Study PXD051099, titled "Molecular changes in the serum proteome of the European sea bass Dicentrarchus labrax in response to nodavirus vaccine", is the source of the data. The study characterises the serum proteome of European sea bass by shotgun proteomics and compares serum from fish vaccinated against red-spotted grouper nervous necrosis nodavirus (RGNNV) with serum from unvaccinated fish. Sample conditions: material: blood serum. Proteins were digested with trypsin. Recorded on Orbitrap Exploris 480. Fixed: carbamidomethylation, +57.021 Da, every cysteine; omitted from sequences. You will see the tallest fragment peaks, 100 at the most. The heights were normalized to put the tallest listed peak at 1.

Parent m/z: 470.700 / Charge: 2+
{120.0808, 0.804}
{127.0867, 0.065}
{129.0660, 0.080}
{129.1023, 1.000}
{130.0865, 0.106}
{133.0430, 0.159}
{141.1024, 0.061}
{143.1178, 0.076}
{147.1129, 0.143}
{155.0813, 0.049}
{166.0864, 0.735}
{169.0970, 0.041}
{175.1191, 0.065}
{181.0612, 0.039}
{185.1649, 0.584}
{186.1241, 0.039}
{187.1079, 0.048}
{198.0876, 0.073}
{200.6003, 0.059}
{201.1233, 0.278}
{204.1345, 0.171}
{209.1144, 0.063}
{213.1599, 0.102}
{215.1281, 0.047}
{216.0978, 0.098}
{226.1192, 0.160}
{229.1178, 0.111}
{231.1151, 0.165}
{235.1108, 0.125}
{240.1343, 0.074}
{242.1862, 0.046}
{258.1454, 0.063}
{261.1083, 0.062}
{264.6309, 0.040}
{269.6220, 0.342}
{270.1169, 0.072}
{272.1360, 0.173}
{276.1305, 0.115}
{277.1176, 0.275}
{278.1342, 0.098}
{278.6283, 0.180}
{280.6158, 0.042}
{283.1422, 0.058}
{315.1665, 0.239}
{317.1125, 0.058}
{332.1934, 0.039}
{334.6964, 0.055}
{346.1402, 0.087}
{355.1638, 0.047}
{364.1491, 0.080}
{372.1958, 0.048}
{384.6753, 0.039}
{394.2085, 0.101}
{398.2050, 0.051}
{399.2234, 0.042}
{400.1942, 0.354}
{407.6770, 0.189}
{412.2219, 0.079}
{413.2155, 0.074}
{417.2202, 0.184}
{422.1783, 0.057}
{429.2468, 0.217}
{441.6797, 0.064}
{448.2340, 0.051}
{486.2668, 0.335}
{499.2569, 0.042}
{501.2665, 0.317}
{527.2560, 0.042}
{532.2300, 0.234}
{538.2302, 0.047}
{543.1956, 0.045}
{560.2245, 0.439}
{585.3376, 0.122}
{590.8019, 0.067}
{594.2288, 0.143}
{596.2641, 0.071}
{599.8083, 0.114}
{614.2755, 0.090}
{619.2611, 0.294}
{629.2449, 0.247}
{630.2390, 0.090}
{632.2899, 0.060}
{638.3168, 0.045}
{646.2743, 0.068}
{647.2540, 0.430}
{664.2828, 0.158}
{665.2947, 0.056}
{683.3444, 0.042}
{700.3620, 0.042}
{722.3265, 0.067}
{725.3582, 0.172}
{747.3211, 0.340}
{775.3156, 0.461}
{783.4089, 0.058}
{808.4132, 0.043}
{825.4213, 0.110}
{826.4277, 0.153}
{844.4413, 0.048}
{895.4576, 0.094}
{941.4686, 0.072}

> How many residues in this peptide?
7 residues long.

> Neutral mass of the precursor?
939.385 Da, which is the difference m/z − 1.00728 multiplied by 2.

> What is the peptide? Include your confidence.
RDQCSQF 95%

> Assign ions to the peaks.
Imm-F (120.0808); Imm-C(cam) (133.0430); y1 (166.0864); b2 (272.1360); y2-17 (277.1176); b4^2 (280.6158); y3-17 (364.1491); a3 (372.1958); b3 (400.1942); a4 (532.2300); b4-17 (543.1956); b4 (560.2245); a5 (619.2611); b5-18 (629.2449); b5 (647.2540); a6 (747.3211); b6 (775.3156)

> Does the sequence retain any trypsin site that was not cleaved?
1 skipped, after R1.

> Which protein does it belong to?
Ig-like domain-containing protein (A0A8P4KEM2), residues 128 to 134; it is shared, with other genes numbering 13.